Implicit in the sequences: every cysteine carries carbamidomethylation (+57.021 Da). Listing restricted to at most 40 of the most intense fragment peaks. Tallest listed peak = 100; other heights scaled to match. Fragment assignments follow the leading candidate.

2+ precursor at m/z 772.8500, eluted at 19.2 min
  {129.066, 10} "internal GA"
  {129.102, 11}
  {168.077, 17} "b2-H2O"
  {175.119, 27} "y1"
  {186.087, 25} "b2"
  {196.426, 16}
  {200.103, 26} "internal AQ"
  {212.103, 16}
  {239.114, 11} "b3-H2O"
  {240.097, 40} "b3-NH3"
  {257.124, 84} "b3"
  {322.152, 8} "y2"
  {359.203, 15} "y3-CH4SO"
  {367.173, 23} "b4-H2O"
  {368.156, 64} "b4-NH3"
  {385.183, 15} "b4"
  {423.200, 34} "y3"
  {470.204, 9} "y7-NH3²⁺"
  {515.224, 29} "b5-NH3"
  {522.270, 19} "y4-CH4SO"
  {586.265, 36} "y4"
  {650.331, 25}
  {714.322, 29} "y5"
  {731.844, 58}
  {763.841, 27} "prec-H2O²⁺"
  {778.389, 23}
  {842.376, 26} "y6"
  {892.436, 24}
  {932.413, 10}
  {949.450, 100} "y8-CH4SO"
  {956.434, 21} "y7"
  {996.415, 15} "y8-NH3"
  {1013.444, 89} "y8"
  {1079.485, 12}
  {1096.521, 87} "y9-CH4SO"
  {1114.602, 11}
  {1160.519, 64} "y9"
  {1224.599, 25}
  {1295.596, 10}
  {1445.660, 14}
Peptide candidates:
1. QGAQFGNQQYTM[Oxidation]R [very strong]
PTMs: oxidation on M12
Formula: C64H97N21O22S
Bond coverage: 11 of 12
Species: Sordaria macrospora
Observed mass: 1543.685 Da

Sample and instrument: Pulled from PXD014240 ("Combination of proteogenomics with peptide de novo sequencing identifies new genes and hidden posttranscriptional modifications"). Species: Sordaria macrospora. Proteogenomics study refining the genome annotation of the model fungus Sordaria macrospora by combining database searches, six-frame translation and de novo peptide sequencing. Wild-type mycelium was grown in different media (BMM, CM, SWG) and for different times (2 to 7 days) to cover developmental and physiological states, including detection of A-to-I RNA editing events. Sample conditions: strain: R19027 (wild type); genotype: wild type; genome: PRJNA391581; material: mycelium; time: 7 days; medium: BMM liquid medium; method: trypsin digestion, pH 8. The proteins were cleaved with trypsin.